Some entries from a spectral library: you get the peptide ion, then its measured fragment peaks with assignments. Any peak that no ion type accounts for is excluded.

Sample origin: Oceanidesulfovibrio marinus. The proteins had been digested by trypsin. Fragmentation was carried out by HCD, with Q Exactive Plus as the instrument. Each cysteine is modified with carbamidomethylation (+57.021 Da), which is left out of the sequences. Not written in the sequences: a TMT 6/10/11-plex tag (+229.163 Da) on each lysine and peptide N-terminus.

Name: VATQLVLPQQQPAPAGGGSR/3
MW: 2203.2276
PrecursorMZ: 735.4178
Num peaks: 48
101.071 5 Q immonium
141.102 3 int(PA-CO)
169.097 5 int(PA)
175.119 9 y1
198.123 6 int(PQ-CO)
211.144 2 int(LP)
226.118 46 int(PQ)
230.170 15 cleaved tag
257.124 10 int(QQ)
301.156 14 y7^2
329.237 6 b1
354.176 30 int(PQQ)
376.194 2 y4
385.204 4 y9^2
400.275 5 b2
433.215 6 y5
440.224 3 y10-H2O^2
467.261 2 int(LPQQ)
482.235 26 int(PQQQ)
483.312 2 b3-H2O
501.323 6 b3
504.252 4 y6
568.284 2 y12-H2O^2
584.277 3 y7-NH3
601.305 26 y7
617.303 6 y13-NH3^2
625.815 19 y13^2
629.381 36 b4
672.341 4 y8
682.357 4 y14^2
714.473 3 a5
742.465 58 b5
751.384 2 y9-H2O
752.369 3 y9-NH3
769.394 100 y9
813.539 3 a6
841.534 70 b6
879.438 3 y10-H2O
880.427 6 y10-NH3
897.452 13 y10
926.628 2 a7
954.618 57 b7
1008.485 6 y11-NH3
1025.513 11 y11
1153.571 3 y12
1233.597 3 y13-NH3
1250.622 31 y13
1363.707 3 y14
Conf.: 0.99

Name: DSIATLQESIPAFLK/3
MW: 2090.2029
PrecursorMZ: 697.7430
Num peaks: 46
101.071 5 Q immonium
102.055 1 E immonium
120.081 2 F immonium
141.102 11 int(PA-CO)
169.097 20 int(PA)
187.143 2 int(TL-CO)
201.123 1 int(SI)
215.139 3 int(TL)
230.113 2 int(QE-CO)
230.170 6 cleaved tag
240.097 3 int(QE-H2O)
242.149 11 int(LQ)
258.108 10 int(QE)
316.165 9 int(PAF)
318.717 1 y3^2
327.129 20 int(QES-H2O)
343.196 3 int(TLQ)
345.140 2 int(QES)
345.199 1 b1
371.191 2 int(LQE)
376.275 30 y1
402.762 24 y5^2
429.250 2 int(IPAF)
432.228 2 b2
489.359 20 y2
517.318 1 a3
545.312 9 b3
616.349 19 b4
636.427 24 y3
689.403 1 a5
699.386 15 b5-H2O
707.464 9 y4
717.396 35 b5
802.487 2 a6
804.517 100 y5
812.470 7 b6-H2O
830.481 26 b6
917.602 1 y6
958.540 8 b7
1004.634 1 y7
1087.580 4 b8
1156.603 20 b9-H2O
1174.613 7 b9
1259.703 1 a10
1269.689 5 b10-H2O
1287.696 2 b10
Conf.: 0.99

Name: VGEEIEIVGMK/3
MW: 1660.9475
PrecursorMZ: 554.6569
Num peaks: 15
102.055 20 E immonium
104.053 5 M immonium
230.170 23 cleaved tag
329.238 3 b1
376.275 88 y1
507.315 24 y2
515.301 6 b3
564.336 100 y3
644.344 35 b4
663.404 28 y4
757.429 22 b5
776.487 4 y5
858.469 4 a6
886.470 72 b6
999.553 15 b7
Conf.: 0.99

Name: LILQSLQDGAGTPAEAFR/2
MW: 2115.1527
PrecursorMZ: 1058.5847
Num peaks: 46
158.092 5 y1-NH3
175.119 37 y1
230.170 71 cleaved tag
298.139 7 int(PAE)
305.161 4 y2-NH3
315.259 27 a1
322.187 7 y2
343.253 97 b1
369.176 4 int(PAEA)
393.224 34 y3
428.342 14 a2
456.337 98 b2
522.264 5 y4
541.427 5 a3
569.421 60 b3
669.486 8 a4
673.327 8 y6-NH3
690.356 38 y6
697.480 48 b4
766.502 5 b5-H2O
773.387 15 y7-H2O
784.513 25 b5
791.405 7 y7
848.426 15 y8
869.601 4 a6
879.590 8 b6-H2O
897.595 17 b6
919.464 5 y9
976.484 100 y10
1025.654 14 b7
1049.568 30 prec-H2O^2
1091.511 15 y11
1140.681 62 b8
1197.704 3 b9
1202.544 4 y12-NH3
1219.569 17 y12
1268.741 12 b10
1325.763 4 b11
1332.650 13 y13
1419.686 28 y14
1426.811 12 b12
1530.728 12 y15-NH3
1547.741 15 y15
1660.827 24 y16
1723.933 5 b15
1773.914 14 y17
Conf.: 0.99